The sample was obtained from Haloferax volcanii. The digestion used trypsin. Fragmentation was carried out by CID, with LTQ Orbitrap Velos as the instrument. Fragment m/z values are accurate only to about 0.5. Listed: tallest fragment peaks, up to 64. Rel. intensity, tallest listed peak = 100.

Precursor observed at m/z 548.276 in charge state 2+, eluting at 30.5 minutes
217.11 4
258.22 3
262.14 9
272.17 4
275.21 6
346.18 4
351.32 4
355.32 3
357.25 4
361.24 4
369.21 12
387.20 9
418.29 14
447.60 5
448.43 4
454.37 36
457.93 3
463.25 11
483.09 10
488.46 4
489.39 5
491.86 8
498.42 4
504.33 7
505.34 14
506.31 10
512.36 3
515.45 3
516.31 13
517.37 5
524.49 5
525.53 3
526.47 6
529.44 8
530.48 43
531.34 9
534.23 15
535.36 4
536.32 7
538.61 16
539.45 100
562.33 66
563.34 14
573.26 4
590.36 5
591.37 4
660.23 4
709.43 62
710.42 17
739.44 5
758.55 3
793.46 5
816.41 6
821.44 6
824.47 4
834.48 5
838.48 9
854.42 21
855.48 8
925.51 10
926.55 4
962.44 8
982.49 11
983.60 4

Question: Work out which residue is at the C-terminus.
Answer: R, that is, arginine.

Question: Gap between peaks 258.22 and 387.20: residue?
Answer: Gap of 128.98 observed, consistent with residue mass 129.04 for glutamate (E).

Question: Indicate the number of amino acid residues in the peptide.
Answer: 11 residues in total.

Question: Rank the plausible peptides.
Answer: LGSEFGSGVSR (almost certain, 99%)

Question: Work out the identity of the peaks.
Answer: 262.14 y2; 361.24 y3; 418.29 y4; 505.34 y5; 562.33 y6; 709.43 y7; 355.32 y7^2; 838.48 y8; 925.51 y9; 463.25 y9^2; 982.49 y10; 491.86 y10^2; 258.22 b3; 387.20 b4; 534.23 b5; 834.48 b9; 821.44 y8-17; 454.37 y9-18^2; 369.21 b4-18; 516.31 b5-18; 573.26 b6-18; 816.41 b9-18; 539.45 precursor-18^2; 517.37 b5-18 iso1; 535.36 b5 iso1; 563.34 y6 iso1; 710.42 y7 iso1; 926.55 y9 iso1; 983.60 y10 iso1

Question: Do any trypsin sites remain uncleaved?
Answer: No site was missed.

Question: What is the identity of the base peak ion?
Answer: The peak at m/z 539.45 is assigned to precursor-18^2, which represents the whole peptide after loss of water.

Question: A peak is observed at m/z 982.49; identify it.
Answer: The identity of the m/z 982.49 peak is y10: the last 10 residues (GSEFGSGVSR), charge 1+.